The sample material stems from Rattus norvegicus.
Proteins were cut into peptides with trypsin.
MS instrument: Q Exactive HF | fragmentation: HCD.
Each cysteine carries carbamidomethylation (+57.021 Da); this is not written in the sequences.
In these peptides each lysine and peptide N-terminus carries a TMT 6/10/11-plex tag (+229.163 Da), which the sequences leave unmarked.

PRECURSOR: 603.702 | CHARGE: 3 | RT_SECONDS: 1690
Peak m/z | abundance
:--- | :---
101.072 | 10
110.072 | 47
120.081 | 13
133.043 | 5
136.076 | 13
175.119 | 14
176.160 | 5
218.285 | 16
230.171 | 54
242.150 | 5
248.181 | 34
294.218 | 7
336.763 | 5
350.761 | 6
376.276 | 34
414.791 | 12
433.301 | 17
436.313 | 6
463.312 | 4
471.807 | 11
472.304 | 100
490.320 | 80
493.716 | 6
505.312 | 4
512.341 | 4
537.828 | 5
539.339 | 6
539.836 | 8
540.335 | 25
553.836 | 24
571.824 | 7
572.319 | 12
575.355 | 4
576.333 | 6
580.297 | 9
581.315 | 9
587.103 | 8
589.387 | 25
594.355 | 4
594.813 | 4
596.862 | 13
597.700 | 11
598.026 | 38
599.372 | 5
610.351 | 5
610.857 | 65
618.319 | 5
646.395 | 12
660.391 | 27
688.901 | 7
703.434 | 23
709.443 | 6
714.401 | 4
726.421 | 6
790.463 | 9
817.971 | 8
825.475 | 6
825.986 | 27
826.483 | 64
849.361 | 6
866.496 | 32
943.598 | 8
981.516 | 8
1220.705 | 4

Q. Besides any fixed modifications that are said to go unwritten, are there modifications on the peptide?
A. No, nothing to report.

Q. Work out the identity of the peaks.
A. {"472.304": "b4^2", "490.320": "y3", "610.857": "b6^2", "230.171": "whole tag", "598.026": "p-NH3^3", "376.276": "y1", "866.496": "y6", "660.391": "b7^2", "589.387": "y4", "553.836": "b5^2", "703.434": "y5", "433.301": "y2", "136.076": "Y immonium", "414.791": "b3^2", "597.700": "p-H2O^3", "101.072": "Q immonium", "981.516": "y7", "943.598": "b4", "688.901": "b8^2", "294.218": "b1^2", "350.761": "b2^2", "242.150": "int LQ", "1220.705": "b6"}

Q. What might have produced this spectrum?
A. KLQDYNVGGK, 0.99